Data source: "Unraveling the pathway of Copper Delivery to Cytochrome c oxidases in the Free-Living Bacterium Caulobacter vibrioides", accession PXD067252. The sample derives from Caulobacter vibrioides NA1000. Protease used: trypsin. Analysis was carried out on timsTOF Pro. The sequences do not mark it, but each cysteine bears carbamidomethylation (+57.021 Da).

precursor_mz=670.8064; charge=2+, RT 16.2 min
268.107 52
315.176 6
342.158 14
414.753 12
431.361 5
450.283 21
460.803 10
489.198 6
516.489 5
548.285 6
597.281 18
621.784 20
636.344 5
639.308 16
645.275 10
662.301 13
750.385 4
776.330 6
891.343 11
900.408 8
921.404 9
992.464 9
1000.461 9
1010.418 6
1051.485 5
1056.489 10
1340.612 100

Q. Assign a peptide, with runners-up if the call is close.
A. FHGM(+15.99)SEADFKR
ID confidence: very high

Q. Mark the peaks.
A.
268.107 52 none
315.176 6 none
342.158 14 b3
414.753 12 none
431.361 5 none
450.283 21 y3
460.803 10 none
489.198 6 b4
516.489 5 none
548.285 6 y4-NH3
597.281 18 y10(2+)
621.784 20 none
636.344 5 y5
639.308 16 none
645.275 10 none
662.301 13 prec-NH3(2+)
750.385 4 none
776.330 6 none
891.343 11 b8
900.408 8 none
921.404 9 none
992.464 9 none
1000.461 9 none
1010.418 6 none
1051.485 5 none
1056.489 10 y9
1340.612 100 prec

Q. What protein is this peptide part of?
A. Ubiquinol oxidase subunit 2 (qoxA, A0A0H3C994), residues 234 to 244.